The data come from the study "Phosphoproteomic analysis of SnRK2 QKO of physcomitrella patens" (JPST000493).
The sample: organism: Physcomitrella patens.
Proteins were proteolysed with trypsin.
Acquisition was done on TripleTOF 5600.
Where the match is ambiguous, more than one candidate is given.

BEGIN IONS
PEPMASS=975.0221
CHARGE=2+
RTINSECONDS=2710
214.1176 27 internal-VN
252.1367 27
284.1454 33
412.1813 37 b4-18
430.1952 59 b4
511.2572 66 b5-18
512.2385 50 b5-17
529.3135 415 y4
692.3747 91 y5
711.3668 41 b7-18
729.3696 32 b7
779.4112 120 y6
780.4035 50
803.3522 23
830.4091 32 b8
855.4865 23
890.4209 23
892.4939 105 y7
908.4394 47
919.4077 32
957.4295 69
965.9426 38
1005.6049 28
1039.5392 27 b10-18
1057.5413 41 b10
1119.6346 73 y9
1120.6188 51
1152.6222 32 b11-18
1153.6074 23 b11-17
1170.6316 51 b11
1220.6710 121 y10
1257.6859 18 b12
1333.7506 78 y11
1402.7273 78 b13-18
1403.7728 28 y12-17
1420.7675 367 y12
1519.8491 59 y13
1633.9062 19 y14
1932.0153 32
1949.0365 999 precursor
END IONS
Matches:
1. ESVNVSLTNLLSYPWVK (high)
Modifications: none; Precursor error: -0.5 ppm; Matched intensity: 87%; Backbone bonds with an ion: 10 of 16